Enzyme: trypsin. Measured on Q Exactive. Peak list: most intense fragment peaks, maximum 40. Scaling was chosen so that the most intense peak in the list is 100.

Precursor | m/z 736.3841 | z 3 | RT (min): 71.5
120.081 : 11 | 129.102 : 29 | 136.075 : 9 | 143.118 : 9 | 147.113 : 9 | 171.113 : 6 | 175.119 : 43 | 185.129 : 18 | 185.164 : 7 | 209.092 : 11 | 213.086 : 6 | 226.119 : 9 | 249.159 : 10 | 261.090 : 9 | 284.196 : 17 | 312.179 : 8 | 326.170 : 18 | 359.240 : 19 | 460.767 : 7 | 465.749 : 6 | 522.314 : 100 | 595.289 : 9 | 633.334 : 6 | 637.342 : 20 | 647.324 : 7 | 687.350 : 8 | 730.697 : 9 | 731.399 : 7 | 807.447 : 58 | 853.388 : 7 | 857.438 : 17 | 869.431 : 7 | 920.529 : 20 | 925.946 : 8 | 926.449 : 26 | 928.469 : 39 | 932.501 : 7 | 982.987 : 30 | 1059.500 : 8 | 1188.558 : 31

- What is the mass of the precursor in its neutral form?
  2206.130 Da, obtained as 3 × (m/z − 1.00728).

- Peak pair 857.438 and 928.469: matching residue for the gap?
  Observed 71.031, residue mass 71.037, matched to alanine (A).

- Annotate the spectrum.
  [(175.119, "y1"), (312.179, "y2"), (522.314, "y4"), (637.342, "y5"), (807.447, "y7"), (920.529, "y8"), (460.767, "y8++"), (857.438, "b7"), (928.469, "b8"), (1188.558, "b10"), (143.118, "LG-CO internal"), (171.113, "LG internal"), (213.086, "DP internal"), (261.090, "ME internal"), (284.196, "LGI internal"), (326.170, "IDP internal")]

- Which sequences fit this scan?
    TIREEIDAMEVLGIDPIHR	0.99

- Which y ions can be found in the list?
  y1, y2, y4, y5, y7 and y8.

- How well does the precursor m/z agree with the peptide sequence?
  Calculated m/z: 736.3878; error: -5.0 ppm.